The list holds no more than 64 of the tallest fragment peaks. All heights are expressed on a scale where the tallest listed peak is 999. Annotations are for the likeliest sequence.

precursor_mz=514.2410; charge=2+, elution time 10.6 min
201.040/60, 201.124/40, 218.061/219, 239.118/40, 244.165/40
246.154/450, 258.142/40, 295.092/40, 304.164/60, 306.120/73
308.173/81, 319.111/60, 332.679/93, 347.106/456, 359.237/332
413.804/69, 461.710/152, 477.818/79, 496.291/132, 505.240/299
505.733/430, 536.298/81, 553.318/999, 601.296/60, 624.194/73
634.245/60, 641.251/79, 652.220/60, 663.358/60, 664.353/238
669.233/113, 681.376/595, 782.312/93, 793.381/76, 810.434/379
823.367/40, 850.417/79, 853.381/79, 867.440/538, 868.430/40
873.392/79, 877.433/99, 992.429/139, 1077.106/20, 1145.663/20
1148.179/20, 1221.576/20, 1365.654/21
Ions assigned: 246.154 = y2 +AR; 359.237 = y3 +I; 496.291 = y4 +H; 553.318 = y5 +G; 681.376 = y6 +Q; 810.434 = y7 +E; 867.440 = y8 +G; 218.061 = b2 +C(+57.02)G; 347.106 = b3 +E; 669.233 = b6 +QGH; 782.312 = b7 +I; 536.298 = y5-17; 664.353 = y6-17; 332.679 = y6-17^2; 793.381 = y7-17; 850.417 = y8-17; 652.220 = b6-17; 319.111 = a3; 505.240 = precursor-18^2; 505.733 = precursor-17^2
Proposed sequence: C(+57.02)GEQGHIAR (confident)
Modifications: carbamidomethylation on C1; Formula: C40H66N16O14S; Explained intensity: 77%

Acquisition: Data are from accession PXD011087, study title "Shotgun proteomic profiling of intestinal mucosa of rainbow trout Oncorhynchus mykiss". The sample was sourced from Oncorhynchus mykiss. The sample: material: posterior intestinal mucosa; treatment: Yersinia ruckeri biotype 1 (CSF007-82) bath exposure; time: 3 days post exposure; extract: FASP tryptic digest. The digest was prepared with trypsin. Data were collected on TripleTOF 5600.